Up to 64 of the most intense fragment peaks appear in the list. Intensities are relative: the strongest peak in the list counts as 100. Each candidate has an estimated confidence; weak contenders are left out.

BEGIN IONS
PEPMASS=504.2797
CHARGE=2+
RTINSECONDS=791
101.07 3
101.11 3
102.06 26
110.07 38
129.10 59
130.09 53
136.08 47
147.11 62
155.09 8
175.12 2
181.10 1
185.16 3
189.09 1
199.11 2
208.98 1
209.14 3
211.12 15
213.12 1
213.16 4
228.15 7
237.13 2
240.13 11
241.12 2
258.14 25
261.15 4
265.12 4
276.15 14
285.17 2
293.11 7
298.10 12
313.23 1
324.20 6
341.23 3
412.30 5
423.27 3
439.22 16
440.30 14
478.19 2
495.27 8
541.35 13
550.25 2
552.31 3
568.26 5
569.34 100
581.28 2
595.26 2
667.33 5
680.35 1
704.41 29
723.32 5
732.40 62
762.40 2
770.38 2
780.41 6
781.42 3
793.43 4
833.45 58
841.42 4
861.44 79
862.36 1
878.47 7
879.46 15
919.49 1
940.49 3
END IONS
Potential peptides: {"ARIVEYEK": "99%"}
PTMs: none; Chemical formula: C45H74N12O14; Protein match: ATP synthase peripheral stalk subunit d, mitochondrial (ATP5PD, O75947); Organism: Homo sapiens; Residues the ladder does not order: A1-R2
Fragment matches: 147.11 = y1, 276.15 = y2, 439.22 = y3, 568.26 = y4, 667.33 = y5, 780.41 = y6, 228.15 = b2, 341.23 = b3, 440.30 = b4, 569.34 = b5, 285.17 = b5^2, 732.40 = b6, 861.44 = b7, 129.10 = y1-H2O, 130.09 = y1-NH3, 258.14 = y2-H2O, 550.25 = y4-H2O, 762.40 = y6-H2O, 919.49 = y7-NH3, 211.12 = b2-NH3, 324.20 = b3-NH3, 423.27 = b4-NH3, 552.31 = b5-NH3, 313.23 = a3, 412.30 = a4, 541.35 = a5, 704.41 = a6, 833.45 = a7, 495.27 = prec-H2O^2, 185.16 = internal IV-CO, 213.16 = internal IV, 265.12 = internal EY-CO, 293.11 = internal EY, 101.11 = immonium K, 102.06 = immonium E, 136.08 = immonium Y
Another precursor seems to contribute: HC(+57.02)PTVQHVLVAHRTDNK [z=4] - 261.15 = y2, 298.10 = b2, 595.26 = b5, 723.32 = b6, 770.38 = y6, 841.42 = y7, 940.49 = y8

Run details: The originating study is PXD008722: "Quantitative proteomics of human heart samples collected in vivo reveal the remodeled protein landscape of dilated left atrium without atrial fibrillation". The sample was taken from Homo sapiens. Sample conditions: material: right atrium biopsy; clinical group: mitral valve regurgitation; fraction: 9. Proteolytic enzyme: trypsin. Which instrument and fragmentation? Q Exactive and HCD.